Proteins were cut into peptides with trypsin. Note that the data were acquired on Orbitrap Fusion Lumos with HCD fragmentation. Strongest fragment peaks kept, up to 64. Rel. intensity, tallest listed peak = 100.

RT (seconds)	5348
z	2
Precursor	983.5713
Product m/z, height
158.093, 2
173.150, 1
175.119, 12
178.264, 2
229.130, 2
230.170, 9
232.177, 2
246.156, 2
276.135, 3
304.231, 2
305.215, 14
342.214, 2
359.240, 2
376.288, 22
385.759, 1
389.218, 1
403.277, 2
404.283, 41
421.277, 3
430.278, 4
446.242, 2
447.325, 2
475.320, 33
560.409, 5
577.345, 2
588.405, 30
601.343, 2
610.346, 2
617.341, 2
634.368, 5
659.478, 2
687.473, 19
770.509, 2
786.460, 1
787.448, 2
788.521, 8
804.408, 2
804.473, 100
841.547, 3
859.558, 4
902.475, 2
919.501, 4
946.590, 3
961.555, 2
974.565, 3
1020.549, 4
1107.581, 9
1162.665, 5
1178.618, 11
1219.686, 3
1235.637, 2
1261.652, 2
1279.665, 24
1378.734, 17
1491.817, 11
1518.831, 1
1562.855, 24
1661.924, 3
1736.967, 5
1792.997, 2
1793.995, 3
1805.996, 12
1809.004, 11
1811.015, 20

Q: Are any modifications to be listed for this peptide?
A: Yes. Mods: a TMTpro tag on the N-terminus.

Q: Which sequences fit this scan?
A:
#1 (+304.21)-VALVTASTDGIGFAIAR [99%]

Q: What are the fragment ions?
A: y1-NH3 at 158.09, y1 at 175.12, y2-NH3 at 229.13, y2 at 246.16, int GFA at 276.14, whole tag at 305.22, y3-NH3 at 342.21, y3 at 359.24, a1 at 376.29, int IGFA at 389.22, b1 at 404.28, y4 at 430.28, a2 at 447.33, b2 at 475.32, a3 at 560.41, y5 at 577.35, b3 at 588.41, y6-NH3 at 617.34, y6 at 634.37, a4 at 659.48, b4 at 687.47, b5-H2O at 770.51, y8-NH3 at 787.45, b5 at 788.52, y8 at 804.47, b6-H2O at 841.55, b6 at 859.56, y9-NH3 at 902.48, y9 at 919.50, b7 at 946.59, p-H2O++ at 974.57, y10 at 1020.55, y11 at 1107.58, b9 at 1162.67, y12 at 1178.62, b10 at 1219.69, y13-H2O at 1261.65, y13 at 1279.67, y14 at 1378.73, y15 at 1491.82, y16 at 1562.86